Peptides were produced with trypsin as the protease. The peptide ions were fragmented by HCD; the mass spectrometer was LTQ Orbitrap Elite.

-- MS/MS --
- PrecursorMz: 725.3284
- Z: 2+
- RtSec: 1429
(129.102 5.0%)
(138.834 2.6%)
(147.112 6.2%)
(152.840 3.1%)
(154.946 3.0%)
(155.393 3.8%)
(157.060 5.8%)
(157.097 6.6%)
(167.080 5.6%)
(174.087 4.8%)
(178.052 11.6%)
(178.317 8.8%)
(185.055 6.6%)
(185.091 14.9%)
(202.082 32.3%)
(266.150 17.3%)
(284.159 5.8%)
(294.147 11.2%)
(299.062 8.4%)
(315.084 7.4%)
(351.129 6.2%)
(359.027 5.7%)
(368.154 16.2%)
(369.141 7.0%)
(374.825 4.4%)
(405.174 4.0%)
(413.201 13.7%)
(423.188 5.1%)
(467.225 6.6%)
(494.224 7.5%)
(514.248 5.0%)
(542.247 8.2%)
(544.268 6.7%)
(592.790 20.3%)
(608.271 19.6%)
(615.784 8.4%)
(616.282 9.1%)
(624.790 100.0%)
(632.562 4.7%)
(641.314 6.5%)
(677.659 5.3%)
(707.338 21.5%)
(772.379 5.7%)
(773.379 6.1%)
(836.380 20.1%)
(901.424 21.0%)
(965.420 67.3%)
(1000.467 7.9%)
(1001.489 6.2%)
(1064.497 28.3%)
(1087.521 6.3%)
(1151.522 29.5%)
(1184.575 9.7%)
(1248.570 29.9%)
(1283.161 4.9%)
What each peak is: 147.112 is y1 +K, 294.147 is y2 +M(ox), 423.188 is y3 +E, 494.224 is y4 +A, 608.271 is y5 +N, 707.338 is y6 +V, 836.380 is y7 +E, 965.420 is y8 +E, 1064.497 is y9 +V, 1151.522 is y10 +S, 1248.570 is y11 +P, 624.790 is y11^2, 202.082 is b2 +SN, 129.102 is y1-18, 405.174 is y3-18, 544.268 is y5-64, 772.379 is y7-64, 901.424 is y8-64, 1087.521 is y10-64, 1184.575 is y11-64, 592.790 is y11-64^2, 615.784 is y11-18^2, 616.282 is y11-17^2, 185.055 is b2-17, 368.154 is b4-18, 369.141 is b4-17, 467.225 is b5-18, 174.087 is a2, 157.097 is int. PS-28, 167.080 is int. PS-18, 185.091 is int. PS, 266.150 is int. PSV-18, 284.159 is int. PSV, 413.201 is int. PSVE, 542.247 is int. PSVEE, 641.314 is int. PSVEEV
Putative peptide: SNPSVEEVNAEM(ox)K
Confidence: confident
Alternatives: none
Share of listed intensity explained: 84%
Cleavages seen: 11 of 12
Observed mass: 1448.642 Da
Stretches of unproven order: S1-N2